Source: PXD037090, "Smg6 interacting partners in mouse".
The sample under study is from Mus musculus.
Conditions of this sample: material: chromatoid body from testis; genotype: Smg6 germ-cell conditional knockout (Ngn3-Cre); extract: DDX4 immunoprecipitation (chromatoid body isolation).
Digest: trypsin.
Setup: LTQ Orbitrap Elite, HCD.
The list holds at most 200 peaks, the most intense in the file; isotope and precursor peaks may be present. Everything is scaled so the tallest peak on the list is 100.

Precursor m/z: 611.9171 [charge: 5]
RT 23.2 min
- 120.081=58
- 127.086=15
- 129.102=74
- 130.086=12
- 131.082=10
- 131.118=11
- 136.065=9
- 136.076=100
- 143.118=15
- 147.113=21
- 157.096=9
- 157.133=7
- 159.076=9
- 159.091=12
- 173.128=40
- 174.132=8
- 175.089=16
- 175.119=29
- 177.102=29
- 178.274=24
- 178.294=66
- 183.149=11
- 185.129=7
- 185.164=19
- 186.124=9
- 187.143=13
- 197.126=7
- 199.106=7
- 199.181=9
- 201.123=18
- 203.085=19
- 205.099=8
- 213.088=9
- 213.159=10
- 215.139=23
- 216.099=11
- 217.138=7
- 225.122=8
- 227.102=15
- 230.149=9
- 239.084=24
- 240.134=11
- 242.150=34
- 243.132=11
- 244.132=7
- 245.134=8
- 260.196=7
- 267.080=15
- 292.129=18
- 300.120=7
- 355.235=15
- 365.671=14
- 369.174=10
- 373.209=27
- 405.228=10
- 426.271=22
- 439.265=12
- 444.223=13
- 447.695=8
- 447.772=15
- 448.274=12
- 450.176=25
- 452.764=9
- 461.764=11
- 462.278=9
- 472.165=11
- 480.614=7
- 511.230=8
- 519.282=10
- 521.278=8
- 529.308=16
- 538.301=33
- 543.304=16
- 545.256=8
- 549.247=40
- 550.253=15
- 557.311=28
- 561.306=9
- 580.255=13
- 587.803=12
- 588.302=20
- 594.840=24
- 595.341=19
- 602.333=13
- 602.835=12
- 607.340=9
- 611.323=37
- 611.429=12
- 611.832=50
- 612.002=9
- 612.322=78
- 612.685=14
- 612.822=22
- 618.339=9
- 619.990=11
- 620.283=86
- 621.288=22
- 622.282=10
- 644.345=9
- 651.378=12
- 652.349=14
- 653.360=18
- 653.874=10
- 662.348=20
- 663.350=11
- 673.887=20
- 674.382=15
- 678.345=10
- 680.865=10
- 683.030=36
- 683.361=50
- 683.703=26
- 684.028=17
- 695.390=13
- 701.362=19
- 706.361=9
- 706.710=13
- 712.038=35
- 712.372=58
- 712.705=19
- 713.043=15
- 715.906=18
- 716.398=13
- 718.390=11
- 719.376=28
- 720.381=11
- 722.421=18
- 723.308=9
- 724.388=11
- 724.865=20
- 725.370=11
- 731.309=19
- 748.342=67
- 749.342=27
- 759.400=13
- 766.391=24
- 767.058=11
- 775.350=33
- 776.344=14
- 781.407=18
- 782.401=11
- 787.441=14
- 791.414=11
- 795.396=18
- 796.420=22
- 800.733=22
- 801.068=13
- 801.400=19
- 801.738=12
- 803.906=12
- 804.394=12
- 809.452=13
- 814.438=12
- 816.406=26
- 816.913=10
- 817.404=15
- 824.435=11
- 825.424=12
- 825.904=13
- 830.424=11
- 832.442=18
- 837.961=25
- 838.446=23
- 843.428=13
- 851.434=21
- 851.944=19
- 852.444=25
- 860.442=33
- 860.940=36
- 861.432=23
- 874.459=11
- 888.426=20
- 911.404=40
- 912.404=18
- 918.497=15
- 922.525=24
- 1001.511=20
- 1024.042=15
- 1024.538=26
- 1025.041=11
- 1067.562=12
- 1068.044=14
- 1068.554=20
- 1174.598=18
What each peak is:
* 120.081 = immonium F
* 129.102 = y1-H2O
* 130.086 = y1-NH3
* 136.076 = immonium Y
* 147.113 = y1
* 225.122 = b2-NH3
* 242.150 = b2
* 300.120 = int(SPD)
* 355.235 = b3
* 373.209 = y3
* 426.271 = b4
* 557.311 = b5
* 587.803 = y10(2+)
* 683.030 = y17(3+)
* 683.361 = y17(3+) M+1
* 712.038 = y18(3+)
* 712.372 = y18(3+) M+1
* 712.705 = y18(3+) M+2
* 713.043 = y18(3+) M+3
* 715.906 = y12(2+)
* 766.391 = y19(3+)
* 800.733 = y20(3+)
* 801.068 = y20(3+) M+1
* 801.400 = y20(3+) M+2
* 801.738 = y20(3+) M+3
* 1024.042 = y17(2+)
* 1024.538 = y17(2+) M+1
* 1025.041 = y17(2+) M+2
* 1067.562 = y18(2+)
* 1174.598 = y10
Putative peptide: IQLAMVCYSPDFEKKKPEYLEGLPEK
Certainty: 99%
Other contenders: -
Modifications: none
Chemical formula: C140H219N31O41S2
Precursor mass error: +1.5 ppm
Share of listed intensity explained: 24%
Protein: Glutathione S-transferase Mu 2 (Gstm2, P15626)
Protein positions: 109-134
Precursor neutral mass: 3054.549 Da